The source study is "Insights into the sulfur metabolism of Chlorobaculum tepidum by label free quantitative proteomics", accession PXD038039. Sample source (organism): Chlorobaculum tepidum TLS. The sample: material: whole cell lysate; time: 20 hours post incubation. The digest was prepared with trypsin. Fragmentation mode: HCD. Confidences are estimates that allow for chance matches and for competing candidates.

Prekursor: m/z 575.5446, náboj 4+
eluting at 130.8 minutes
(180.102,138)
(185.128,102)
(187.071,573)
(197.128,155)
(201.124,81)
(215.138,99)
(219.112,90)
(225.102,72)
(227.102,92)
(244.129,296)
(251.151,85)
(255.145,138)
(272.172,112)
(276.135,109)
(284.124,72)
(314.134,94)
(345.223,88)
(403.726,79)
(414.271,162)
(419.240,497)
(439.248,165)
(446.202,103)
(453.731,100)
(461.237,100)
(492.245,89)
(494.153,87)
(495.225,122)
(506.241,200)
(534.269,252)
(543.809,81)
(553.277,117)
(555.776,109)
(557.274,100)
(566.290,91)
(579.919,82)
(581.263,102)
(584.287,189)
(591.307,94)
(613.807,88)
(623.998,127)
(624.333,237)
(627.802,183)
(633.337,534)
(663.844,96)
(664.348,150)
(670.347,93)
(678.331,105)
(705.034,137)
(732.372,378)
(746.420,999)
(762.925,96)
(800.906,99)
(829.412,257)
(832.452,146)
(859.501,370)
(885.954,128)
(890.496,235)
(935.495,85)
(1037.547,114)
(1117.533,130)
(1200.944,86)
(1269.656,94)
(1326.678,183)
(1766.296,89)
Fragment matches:
272.172,y2
419.240,y3
534.269,y4
633.337,y5
746.420,y6
859.501,y7
1269.656,y11
1326.678,y12
663.844,y12^2
732.372,y13^2
800.906,y14^2
829.412,y15^2
553.277,y15^3
885.954,y16^2
935.495,y17^2
623.998,y17^3
705.034,y20^3
187.071,b2
255.145,y2-17
624.333,b7-18
244.129,SGV internal
251.151,HI internal
664.348,y12^2 13C
Best candidate: GESGVVIGHHGGSEHIIVDFPR, confident, 99%
Calculated monoisotopic mass: 2298.1505 Da
Error: -0.5 ppm
Share of listed intensity explained: 56%
Backbone bonds with an ion: 14 of 21
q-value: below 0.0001
Protein match: DUF4438 domain-containing protein (CT1979, Q8KB19)
Observed mass: 2298.149 Da